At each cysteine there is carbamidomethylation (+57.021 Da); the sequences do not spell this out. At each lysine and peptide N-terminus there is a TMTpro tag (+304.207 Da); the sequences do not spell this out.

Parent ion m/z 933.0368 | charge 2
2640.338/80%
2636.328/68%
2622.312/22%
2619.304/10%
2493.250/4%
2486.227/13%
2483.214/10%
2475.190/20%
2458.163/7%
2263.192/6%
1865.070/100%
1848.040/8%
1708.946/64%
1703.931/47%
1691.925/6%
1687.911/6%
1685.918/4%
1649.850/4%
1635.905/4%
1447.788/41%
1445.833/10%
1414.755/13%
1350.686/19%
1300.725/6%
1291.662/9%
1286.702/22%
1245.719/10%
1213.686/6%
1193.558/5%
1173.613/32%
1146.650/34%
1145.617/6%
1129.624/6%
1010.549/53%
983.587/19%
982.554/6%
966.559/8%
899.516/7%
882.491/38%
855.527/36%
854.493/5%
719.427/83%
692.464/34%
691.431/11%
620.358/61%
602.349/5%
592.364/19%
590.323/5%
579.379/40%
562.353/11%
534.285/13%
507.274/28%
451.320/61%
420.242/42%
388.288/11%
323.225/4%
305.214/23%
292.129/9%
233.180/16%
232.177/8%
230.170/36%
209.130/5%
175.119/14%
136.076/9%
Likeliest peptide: DSLVYQYLQK, 0.99
Formula: C74[13C]14H139N15[15N]4O24
Calculated monoisotopic mass: 1864.0591 Da
Precursor mass error: -0.1 ppm
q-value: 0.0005
Protein: NHL repeat-containing protein 2 (NHLRC2, Q8NBF2)
Measured neutral mass: 1864.059 Da
Order taken from the database: none
Matched peaks:
136.076 → imm(Y)
292.129 → int YQ
305.214 → cleaved tag
420.242 → b1
451.320 → y1
507.274 → b2
562.353 → y2-NH3
579.379 → y2
592.364 → a3
602.349 → b3-H2O
620.358 → b3
691.431 → a4
692.464 → y3
719.427 → b4
854.493 → a5
855.527 → y4
882.491 → b5
966.559 → y5-NH3
982.554 → a6
983.587 → y5
1010.549 → b6
1129.624 → y6-NH3
1145.617 → a7
1146.650 → y6
1173.613 → b7
1245.719 → y7
1286.702 → b8
1414.755 → b9
1445.833 → y9
1865.070 → prec

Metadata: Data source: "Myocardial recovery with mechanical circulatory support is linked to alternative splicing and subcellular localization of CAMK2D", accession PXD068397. The sample is from Homo sapiens. Peptides were produced with trypsin as the protease. Measurements were performed with Q Exactive HF-X as the instrument. Peaks come from MaxQuant's processed lists, in which most multiply charged fragments are given as 1+.